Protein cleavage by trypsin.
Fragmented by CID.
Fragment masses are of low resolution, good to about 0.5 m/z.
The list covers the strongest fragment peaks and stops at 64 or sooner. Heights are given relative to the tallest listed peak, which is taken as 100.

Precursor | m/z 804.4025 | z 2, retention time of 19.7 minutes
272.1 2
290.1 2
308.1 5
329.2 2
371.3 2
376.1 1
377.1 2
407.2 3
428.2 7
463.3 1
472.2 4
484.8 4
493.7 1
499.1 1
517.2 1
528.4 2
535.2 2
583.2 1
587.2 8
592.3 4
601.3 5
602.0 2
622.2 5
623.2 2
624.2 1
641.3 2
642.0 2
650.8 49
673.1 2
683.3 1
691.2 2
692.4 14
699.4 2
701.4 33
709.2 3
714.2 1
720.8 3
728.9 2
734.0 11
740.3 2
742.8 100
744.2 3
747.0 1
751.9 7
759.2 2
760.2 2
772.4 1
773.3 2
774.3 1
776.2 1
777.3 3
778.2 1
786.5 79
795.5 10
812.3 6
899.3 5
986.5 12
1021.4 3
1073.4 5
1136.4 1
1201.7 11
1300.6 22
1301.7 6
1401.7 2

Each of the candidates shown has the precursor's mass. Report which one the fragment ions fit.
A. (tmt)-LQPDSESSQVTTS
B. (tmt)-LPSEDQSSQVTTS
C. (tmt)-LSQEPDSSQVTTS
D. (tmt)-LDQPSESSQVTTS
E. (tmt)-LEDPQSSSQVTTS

The answer is E, (tmt)-LEDPQSSSQVTTS.

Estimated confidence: 99%
Ion assignments:
y3 +TTS 308.1
y4 +V 407.2
y5 +Q 535.2
y6 +S 622.2
y7 +S 709.2
y10 +PQS 1021.4
b2 +(tmt)-LE 472.2
b3 +D 587.2
b5 +PQ 812.3
b6 +S 899.3
b7 +S 986.5
b8 +S 1073.4
b9 +Q 1201.7
b10 +V 1300.6
b11 +T 1401.7
y7-NH3 692.4
precursor-H2O 2+ 795.5
y6 isotope 623.2
b10 isotope 1301.7